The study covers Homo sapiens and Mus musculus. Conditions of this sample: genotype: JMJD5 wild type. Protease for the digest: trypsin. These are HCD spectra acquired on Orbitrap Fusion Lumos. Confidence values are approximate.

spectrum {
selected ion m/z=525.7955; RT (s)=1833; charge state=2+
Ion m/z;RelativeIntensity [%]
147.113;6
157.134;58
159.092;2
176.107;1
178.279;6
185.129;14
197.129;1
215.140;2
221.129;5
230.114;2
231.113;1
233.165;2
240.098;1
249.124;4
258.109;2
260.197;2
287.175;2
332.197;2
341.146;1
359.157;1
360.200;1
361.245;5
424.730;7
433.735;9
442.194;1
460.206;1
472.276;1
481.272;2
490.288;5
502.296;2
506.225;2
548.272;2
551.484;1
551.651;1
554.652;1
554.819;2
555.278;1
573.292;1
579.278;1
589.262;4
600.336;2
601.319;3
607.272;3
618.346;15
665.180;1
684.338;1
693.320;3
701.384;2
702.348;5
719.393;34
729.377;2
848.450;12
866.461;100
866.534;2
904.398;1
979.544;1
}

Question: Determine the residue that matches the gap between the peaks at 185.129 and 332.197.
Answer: The peaks are 147.068 apart, matching phenylalanine (F) with residue mass 147.068.

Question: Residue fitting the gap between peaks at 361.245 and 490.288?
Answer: Delta = 129.043; match: glutamate (E) (residue mass 129.043).

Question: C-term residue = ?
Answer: Lysine, i.e. K.

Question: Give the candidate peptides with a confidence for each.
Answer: AIFTQETIK
Match confidence: 99%
Runners-up: -

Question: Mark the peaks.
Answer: y1 = 147.11, a2 = 157.13, b2 = 185.13, internal TI-H2O = 197.13, internal TI = 215.14, internal FT-CO = 221.13, internal TQ = 230.11, internal FT-H2O = 231.11, internal QE-H2O = 240.10, internal FT = 249.12, internal QE = 258.11, y2 = 260.20, b3 = 332.20, internal TQE-H2O = 341.15, internal TQE = 359.16, y6(2+) = 360.20, y3 = 361.25, y7-H2O(2+) = 424.73, y7(2+) = 433.74, internal TQET = 460.21, y4-H2O = 472.28, y8-H2O(2+) = 481.27, y4 = 490.29, internal FTQE = 506.23, y5-H2O = 600.34, y5-NH3 = 601.32, y5 = 618.35, y6-H2O = 701.38, y6 = 719.39, y7-H2O = 848.45, y7 = 866.46, y8 = 979.54

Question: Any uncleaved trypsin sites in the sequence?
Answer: None were missed.

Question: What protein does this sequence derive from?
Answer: TATA element modulatory factor (TMF1, P82094, Homo sapiens), residues 909 to 917.